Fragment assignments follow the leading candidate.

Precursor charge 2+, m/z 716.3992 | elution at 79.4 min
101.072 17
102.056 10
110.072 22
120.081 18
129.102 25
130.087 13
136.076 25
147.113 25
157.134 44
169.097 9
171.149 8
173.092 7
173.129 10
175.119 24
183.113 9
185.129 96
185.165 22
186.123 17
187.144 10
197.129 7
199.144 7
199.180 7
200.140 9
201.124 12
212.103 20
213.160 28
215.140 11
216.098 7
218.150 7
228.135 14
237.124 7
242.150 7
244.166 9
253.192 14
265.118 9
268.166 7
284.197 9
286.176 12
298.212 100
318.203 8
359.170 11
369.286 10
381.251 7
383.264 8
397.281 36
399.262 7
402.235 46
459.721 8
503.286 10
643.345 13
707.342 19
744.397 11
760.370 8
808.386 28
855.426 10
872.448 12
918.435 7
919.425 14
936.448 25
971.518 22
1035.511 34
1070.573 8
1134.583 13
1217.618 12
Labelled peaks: y1 (147.11), y2 (218.15), y4 (402.24), y5 (503.29), y7 (707.34), y8 (808.39), y9 (936.45), y10 (1035.51), y11 (1134.58), b2 (185.13), b3 (298.21), b4 (397.28), y1-H2O (129.10), y1-NH3 (130.09), y2-H2O (200.14), y2-NH3 (201.12), y7-CH4SO (643.35), y9-CH4SO (872.45), y9-H2O (918.44), y9-NH3 (919.43), y9-H2O^2 (459.72), y10-CH4SO (971.52), a2 (157.13), a4 (369.29), VV-CO internal (171.15), IV-CO internal (185.17), VV internal (199.14), IV internal (213.16), VQ internal (228.14), Q immonium (101.07)
Shortlist: {"AIIVVQTGM[+15.9949]TPSAK": 0.99}
Formula: C62H110N16O20S
Calculated monoisotopic mass: 1430.7803 Da
Precursor error: +2.5 ppm
Cleavages seen: 10 of 13
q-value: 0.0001
Species: Caenorhabditis elegans
Observed mass: 1430.784 Da
Order taken from the database: A1-I2, G8-M9, P11-S12

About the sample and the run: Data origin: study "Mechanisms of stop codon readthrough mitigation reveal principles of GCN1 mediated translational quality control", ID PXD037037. Organisms in this study: Caenorhabditis elegans and Homo sapiens. The protease here was trypsin. Instrument used: Q Exactive HF. Fragmentation used: HCD.